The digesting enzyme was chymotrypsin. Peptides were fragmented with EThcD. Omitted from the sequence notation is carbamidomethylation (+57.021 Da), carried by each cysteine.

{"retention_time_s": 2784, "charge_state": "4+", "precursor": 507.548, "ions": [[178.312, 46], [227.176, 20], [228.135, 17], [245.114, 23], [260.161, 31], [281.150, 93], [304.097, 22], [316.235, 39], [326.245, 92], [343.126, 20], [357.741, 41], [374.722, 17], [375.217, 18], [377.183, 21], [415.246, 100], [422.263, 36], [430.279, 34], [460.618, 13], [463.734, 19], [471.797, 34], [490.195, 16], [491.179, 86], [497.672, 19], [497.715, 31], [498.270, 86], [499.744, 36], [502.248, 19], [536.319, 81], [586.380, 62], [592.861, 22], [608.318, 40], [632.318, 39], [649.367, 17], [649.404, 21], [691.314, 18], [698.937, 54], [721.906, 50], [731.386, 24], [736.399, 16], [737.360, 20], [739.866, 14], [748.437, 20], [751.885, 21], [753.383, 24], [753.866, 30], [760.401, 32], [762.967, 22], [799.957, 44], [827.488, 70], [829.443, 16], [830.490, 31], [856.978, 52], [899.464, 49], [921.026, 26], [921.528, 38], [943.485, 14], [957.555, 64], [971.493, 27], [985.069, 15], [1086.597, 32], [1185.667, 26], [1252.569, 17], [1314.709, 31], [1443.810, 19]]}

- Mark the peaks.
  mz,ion
375.217,z3 +KPF
632.318,z5 +QE
731.386,z6 +V
957.555,z8 +LI
1086.597,z9 +E
1185.667,z10 +V
1314.709,z11 +E
721.906,z12++ +K
799.957,z13++ +R
856.978,z14++ +N
921.026,z15++ +K
460.618,b12+++
316.235,c3 +IGK
430.279,c4 +N
586.380,c5 +R
357.741,c6++ +K
422.263,c7++ +E
471.797,c8++ +V
536.319,c9++ +E
592.861,c10++ +L
649.404,c11++ +I
698.937,c12++ +V
762.967,c13++ +Q
827.488,c14++ +E
1443.810,z12+H
227.176,internal-LI
228.135,internal-VQ
326.245,internal-LIV
921.528,z15++ isotope

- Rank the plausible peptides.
  IGKNRKEVELIVQEKPF
Estimated confidence: very high
Other candidates: none found

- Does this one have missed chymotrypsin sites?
  After L10; 1 in total.